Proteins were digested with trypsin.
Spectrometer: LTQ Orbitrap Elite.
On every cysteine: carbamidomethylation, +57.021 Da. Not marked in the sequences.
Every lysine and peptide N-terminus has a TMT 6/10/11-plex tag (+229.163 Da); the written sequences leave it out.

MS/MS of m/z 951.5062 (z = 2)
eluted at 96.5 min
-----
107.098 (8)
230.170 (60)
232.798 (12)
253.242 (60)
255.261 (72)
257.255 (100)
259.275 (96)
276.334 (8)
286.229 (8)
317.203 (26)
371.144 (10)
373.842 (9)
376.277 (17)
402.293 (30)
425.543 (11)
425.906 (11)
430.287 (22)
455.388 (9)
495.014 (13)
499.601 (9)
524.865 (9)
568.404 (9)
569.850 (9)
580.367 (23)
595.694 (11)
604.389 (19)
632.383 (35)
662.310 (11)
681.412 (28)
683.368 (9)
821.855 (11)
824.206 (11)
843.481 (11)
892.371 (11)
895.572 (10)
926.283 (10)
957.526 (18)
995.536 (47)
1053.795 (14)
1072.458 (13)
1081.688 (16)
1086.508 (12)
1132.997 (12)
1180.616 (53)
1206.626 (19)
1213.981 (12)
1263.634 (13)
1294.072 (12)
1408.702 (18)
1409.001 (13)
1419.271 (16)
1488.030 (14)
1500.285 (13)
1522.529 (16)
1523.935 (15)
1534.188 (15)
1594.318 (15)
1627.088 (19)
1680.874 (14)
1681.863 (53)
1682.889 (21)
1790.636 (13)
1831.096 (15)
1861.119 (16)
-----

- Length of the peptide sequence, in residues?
  Length: 14 residues.

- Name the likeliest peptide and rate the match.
  SITTM[Oxidation]QGGAETGFK (99%)

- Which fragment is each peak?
  * 230.170 = tag ion
* 995.536 = y8
* 632.383 = b4
* 402.293 = a2
* 681.412 = y4
* 317.203 = b1
* 580.367 = y3
* 430.287 = b2
* 1206.626 = y10-CH4SO
* 604.389 = a4
* 957.526 = b8-CH4SO
* 376.277 = y1
* 843.481 = b6-CH4SO